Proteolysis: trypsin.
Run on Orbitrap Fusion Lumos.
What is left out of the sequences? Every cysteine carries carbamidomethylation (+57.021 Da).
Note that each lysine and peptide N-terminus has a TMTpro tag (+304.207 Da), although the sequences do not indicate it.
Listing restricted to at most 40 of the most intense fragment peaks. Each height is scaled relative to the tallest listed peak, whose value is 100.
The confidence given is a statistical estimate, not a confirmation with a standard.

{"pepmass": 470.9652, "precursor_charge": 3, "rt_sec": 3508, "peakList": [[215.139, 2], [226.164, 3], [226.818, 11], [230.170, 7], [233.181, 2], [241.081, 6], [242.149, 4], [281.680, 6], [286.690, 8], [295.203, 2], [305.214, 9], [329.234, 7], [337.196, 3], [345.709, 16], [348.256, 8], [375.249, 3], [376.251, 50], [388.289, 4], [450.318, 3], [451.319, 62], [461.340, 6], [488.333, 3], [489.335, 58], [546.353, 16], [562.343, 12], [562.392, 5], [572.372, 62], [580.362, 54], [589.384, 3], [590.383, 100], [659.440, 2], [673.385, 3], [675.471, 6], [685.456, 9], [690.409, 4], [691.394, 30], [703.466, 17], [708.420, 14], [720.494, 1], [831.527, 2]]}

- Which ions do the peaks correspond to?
  internal-LT (215.139), y1^2+ (226.164), internal-LQ (242.149), y2-H2O^2+ (281.680), intact tag (305.214), y3-H2O^2+ (345.709), a1 (348.256), b1 (376.251), y1 (451.319), a2 (461.340), b2 (489.335), a3 (562.392), b3-H2O (572.372), y2 (580.362), b3 (590.383), a4 (675.471), b4-H2O (685.456), y3-H2O (690.409), y3-NH3 (691.394), b4 (703.466), y3 (708.420), b5 (831.527)

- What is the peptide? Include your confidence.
  ALTLQEK (98%)

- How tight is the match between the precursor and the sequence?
  The computed m/z is 470.9652; the error is therefore -0.1 ppm.

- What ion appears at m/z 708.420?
  The peak at m/z 708.420 belongs to y3, i.e. the last 3 residues (QEK), charge 1+.